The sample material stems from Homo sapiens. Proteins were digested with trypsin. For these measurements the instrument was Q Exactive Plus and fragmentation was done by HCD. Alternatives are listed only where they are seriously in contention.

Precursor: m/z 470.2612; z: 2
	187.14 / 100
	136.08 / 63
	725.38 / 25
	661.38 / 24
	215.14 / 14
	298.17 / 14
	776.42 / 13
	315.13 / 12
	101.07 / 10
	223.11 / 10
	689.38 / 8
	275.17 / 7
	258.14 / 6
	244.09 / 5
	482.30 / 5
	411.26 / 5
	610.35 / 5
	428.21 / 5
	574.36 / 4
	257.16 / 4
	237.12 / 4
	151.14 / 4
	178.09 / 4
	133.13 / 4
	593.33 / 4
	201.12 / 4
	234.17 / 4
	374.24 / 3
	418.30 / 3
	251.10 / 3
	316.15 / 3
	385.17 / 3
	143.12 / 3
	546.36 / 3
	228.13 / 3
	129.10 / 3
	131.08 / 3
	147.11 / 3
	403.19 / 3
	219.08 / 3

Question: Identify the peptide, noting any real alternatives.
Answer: {"TLDQAIM[Oxidation]K[Label:2H(4)]": "99%"}

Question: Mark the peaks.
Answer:
mz,ion
187.14,a2
725.38,y6
661.38,y6-CH4SO
215.14,b2
298.17,y2
315.13,int(DQA)
101.07,imm. Q
244.09,int(DQ)
482.30,y4
411.26,y3
610.35,y5
428.21,int(LDQA)
151.14,y1
133.13,y1-H2O
593.33,y5-NH3
234.17,y2-CH4SO
418.30,y4-CH4SO
546.36,y5-CH4SO

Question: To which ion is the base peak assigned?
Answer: m/z 187.14 is a2: the first 2 residues (TL), charge 1+, minus CO.